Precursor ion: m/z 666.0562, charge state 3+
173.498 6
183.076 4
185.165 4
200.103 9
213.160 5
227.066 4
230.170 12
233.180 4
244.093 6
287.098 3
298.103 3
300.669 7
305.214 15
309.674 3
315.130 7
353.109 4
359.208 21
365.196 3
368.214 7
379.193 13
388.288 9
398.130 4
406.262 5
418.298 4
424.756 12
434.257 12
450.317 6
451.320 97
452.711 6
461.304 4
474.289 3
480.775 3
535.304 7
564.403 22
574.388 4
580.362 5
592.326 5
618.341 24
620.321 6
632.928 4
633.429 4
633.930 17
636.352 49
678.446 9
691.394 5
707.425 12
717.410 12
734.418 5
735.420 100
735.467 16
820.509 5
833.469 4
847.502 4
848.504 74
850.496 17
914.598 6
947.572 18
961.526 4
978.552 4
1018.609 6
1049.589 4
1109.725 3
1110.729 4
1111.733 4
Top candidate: [TMTpro]-ETTVLVAQDGNIK[TMTpro] - almost certain, 99%
Modifications: a TMTpro tag on the N-terminus and a TMTpro tag on K13 | Elemental formula: C75[13C]14H152N18[15N]4O28 | Monoisotopic mass: 1995.1498 Da | Backbone bonds with an ion: 12 of 12 | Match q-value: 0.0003 | Protein: Versican core protein (Fragments) (Vcan, Q9ERB4) | Protein positions: 80-92 | Taxon: Rattus norvegicus | Neutral mass: 1995.147 Da
Labelled peaks:
int VL-CO: 185.165
int AQ: 200.103
int VL: 213.160
int QD: 244.093
int DGN: 287.098
whole tag: 305.214
int AQD: 315.130
a1: 406.262
b1: 434.257
y1: 451.320
y6-H2O 2+: 480.775
b2: 535.304
y2: 564.403
b3-H2O: 618.341
b3: 636.352
y3: 678.446
a4: 707.425
b4-H2O: 717.410
b4: 735.420
y4: 735.467
a5: 820.509
y5-NH3: 833.469
b5: 848.504
y5: 850.496
b6: 947.572
y6-NH3: 961.526
y6: 978.552
b7: 1018.609
y7: 1049.589

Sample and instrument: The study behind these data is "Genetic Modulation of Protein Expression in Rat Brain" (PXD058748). Sample: Rattus norvegicus. The sample: material: whole brain. Digestion: trypsin. Recorded with HCD fragmentation (instrument: Orbitrap Fusion).